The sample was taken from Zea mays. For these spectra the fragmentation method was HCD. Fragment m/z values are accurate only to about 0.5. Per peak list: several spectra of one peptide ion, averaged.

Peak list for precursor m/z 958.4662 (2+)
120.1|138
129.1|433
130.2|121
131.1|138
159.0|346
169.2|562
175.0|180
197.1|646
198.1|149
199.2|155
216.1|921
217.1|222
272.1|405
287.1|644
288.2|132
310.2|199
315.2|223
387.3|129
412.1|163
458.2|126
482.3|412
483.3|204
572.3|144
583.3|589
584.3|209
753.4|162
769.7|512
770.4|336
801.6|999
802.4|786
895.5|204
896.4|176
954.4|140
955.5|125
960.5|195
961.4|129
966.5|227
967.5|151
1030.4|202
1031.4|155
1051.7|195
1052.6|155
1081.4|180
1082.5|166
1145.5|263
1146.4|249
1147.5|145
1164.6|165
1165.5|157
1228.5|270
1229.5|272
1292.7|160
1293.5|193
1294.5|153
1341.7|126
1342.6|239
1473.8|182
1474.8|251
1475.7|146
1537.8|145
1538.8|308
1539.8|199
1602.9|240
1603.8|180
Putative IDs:
  SAGVPVIM(ox)DAGGM(ox)DTPLPR	0.99
Modified residues: oxidation on M8 and oxidation on M13
Calculated monoisotopic mass: 1914.9179 Da
Peak identities: y1 (175.0), y2 (272.1), y4 (482.3), y5 (583.3), y10 (1030.4), y11 (1145.5), y12 (1292.7), y15^2 (801.6), b2 (159.0), b3 (216.1), b4 (315.2), b5 (412.1), b8-18 (753.4), a2 (131.1), a4 (287.1), y5 13C (584.3), y10 13C (1031.4)